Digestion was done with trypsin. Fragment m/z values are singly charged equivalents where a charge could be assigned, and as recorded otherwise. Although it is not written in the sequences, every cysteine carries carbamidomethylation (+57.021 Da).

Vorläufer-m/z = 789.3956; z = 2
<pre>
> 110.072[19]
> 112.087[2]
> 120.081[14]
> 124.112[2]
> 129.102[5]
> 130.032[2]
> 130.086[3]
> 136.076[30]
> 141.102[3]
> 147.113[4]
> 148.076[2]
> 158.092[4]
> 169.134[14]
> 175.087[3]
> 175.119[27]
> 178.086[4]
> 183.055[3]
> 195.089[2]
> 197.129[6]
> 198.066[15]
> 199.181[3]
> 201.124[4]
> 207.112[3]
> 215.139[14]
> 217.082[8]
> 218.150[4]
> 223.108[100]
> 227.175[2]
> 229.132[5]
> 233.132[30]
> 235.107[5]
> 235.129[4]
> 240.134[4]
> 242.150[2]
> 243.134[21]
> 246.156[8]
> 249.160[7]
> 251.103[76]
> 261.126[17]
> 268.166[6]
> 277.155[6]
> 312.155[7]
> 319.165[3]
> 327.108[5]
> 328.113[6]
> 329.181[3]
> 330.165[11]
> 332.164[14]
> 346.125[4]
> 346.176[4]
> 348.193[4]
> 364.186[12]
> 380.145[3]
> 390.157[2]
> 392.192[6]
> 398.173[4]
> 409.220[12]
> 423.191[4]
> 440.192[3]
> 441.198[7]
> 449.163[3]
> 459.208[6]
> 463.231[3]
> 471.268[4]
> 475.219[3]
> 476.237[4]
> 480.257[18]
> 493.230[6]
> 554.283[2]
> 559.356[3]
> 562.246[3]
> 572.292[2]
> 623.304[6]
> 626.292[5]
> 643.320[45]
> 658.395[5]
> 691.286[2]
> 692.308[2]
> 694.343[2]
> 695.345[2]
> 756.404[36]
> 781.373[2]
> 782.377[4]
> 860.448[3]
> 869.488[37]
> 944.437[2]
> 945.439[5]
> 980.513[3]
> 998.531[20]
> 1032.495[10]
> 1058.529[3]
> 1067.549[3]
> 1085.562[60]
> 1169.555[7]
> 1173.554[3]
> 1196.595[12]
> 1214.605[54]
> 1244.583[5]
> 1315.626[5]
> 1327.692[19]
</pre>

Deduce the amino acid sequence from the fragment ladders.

For the precursor at m/z 789.3956 in charge state 2+, the neutral mass is 1576.777 Da.

y ions: C-terminus first, starting mass water plus a proton (19.018):
y1 175.119: +156.101 = R
y2 246.156: +71.037 = A
y3 409.220: +163.064 = Y
y4 480.257: +71.037 = A
y5 643.320: +163.063 = Y
y6 756.404: +113.084 = L/I
y7 869.488: +113.084 = L/I
y8 998.531: +129.043 = E
y9 1085.562: +87.031 = S
y10 1214.605: +129.043 = E
y11 1327.692: +113.087 = L/I
Last y -> MH+ (whole peptide): 250.09 = tentatively S + Y, order unknown

b series | from N-terminus | start H+ (1.007):
b2 251.103: +250.096 = tentatively S + Y, order unknown
b3 364.186: +113.083 = L/I
b4 493.230: +129.044 = E

That gives <gap 250.096>LESELLYAYAR; these steps do not settle the rest. I and L are not distinguished.

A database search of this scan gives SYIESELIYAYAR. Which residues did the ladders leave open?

250.096: SY, 250.095 by calculation
Peptide mass: 1576.777 Da (calculated).

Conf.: firm
Peak annotations: a2 223.108; b2 251.103; y9 1085.562; y10 1214.605; y5 643.320; y7 869.488; y6 756.404; Imm-Y 136.076; y1 175.119; int. IE 243.134; y8 998.531; y11 1327.692; y4 480.257; int. IE-CO 215.139; b3 364.186; y3 409.220; y10-H2O 1196.595; int. IES 330.165; y2 246.156; int. ES 217.082; int. IES-H2O 312.155; int. YI-CO 249.160; int. IESE 459.208; y3-NH3 392.192; b4 493.230; int. YI 277.155; int. ESE-H2O 328.113; y5-NH3 626.292; int. YA 235.107; y2-NH3 229.132; int. YAY 398.173; b3-H2O 346.176; int. ESE 346.125; int. IYA 348.193; y1-NH3 158.092; b5-H2O 562.246; int. YA-CO 207.112; int. LI-CO 199.181; y9-H2O 1067.549; y8-H2O 980.513; y4-NH3 463.231; b4-H2O 475.219; b6-H2O 691.286; int. LI 227.175; Imm-R-NH3 112.087